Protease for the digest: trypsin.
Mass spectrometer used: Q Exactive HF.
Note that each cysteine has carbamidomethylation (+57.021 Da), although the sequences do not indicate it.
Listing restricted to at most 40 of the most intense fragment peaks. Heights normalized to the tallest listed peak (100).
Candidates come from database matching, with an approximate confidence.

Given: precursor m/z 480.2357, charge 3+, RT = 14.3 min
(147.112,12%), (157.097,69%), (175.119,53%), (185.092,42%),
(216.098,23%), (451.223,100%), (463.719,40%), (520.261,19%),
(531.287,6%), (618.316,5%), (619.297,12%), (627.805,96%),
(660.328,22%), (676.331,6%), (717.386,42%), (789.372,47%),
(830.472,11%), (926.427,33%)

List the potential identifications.
SPSQLHEEQVER (firm)

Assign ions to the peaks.
157.097 [a2+]; 175.119 [y1+]; 185.092 [b2+]; 216.098 [int SQ]; 451.223 [y11+++]; 463.719 [y7++]; 520.261 [y8++]; 531.287 [y4+]; 619.297 [y10-NH3++]; 627.805 [y10++]; 660.328 [y5+]; 676.331 [y11++]; 789.372 [y6+]; 926.427 [y7+]